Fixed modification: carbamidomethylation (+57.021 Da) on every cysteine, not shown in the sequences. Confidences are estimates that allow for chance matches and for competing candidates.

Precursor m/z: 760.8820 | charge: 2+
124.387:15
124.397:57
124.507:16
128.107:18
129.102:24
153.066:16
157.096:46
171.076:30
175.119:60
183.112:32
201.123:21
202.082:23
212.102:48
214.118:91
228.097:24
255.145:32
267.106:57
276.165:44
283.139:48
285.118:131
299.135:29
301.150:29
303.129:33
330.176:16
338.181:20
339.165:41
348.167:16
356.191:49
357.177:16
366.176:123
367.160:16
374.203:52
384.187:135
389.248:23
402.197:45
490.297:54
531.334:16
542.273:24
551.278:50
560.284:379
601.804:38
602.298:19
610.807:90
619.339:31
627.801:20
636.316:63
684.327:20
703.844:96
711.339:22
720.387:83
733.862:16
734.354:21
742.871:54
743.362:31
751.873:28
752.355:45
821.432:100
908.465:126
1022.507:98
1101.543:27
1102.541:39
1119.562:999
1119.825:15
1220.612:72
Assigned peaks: [(175.119, "y1 +R"), (276.165, "y2 +T"), (389.248, "y3 +L"), (490.297, "y4 +T"), (619.339, "y5 +E"), (720.387, "y6 +T"), (821.432, "y7 +T"), (908.465, "y8 +S"), (1022.507, "y9 +N"), (1119.562, "y10 +P"), (560.284, "y10++"), (1220.612, "y11 +T"), (610.807, "y11++"), (711.339, "y14++ +GGS"), (157.096, "b2 +VG"), (214.118, "b3 +G"), (301.150, "b4 +S"), (402.197, "b5 +T"), (1101.543, "y10-H2O"), (1102.541, "y10-NH3"), (551.278, "y10-H2O++"), (601.804, "y11-H2O++"), (602.298, "y11-NH3++"), (283.139, "b4-H2O"), (384.187, "b5-H2O"), (129.102, "a2"), (374.203, "a5"), (751.873, "p-H2O++"), (202.082, "NS internal"), (212.102, "PN internal"), (285.118, "NST-H2O internal"), (299.135, "PNS internal"), (303.129, "NST internal")]
Potential peptides:
  VGGSTPNSTTETLTR | confident, 99%
Explained intensity: 75%
Bond coverage: 14 of 14
Source protein: Uncharacterized protein (AXG93_4751s1330, A0A176VHF4)
Residues: 36-50
Taxon: Marchantia polymorpha
Precursor neutral mass: 1519.749 Da

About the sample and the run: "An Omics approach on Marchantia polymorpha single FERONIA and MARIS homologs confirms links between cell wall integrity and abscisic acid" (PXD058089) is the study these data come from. Sample organism: Marchantia polymorpha. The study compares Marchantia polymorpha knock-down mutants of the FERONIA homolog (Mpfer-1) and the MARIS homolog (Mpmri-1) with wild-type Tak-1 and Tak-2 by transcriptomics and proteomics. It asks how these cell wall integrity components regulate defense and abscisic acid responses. Sample details: run type: fraction series; material: thallus with rhizoids; pooled conditions: Tak-1, Tak-2, Mpfer-1, Mpmri-1; extract: strong cation exchange fractionation; fraction: SCX fraction 5. Enzyme used for proteolysis: trypsin. MS/MS on Q Exactive Plus, fragmentation by HCD.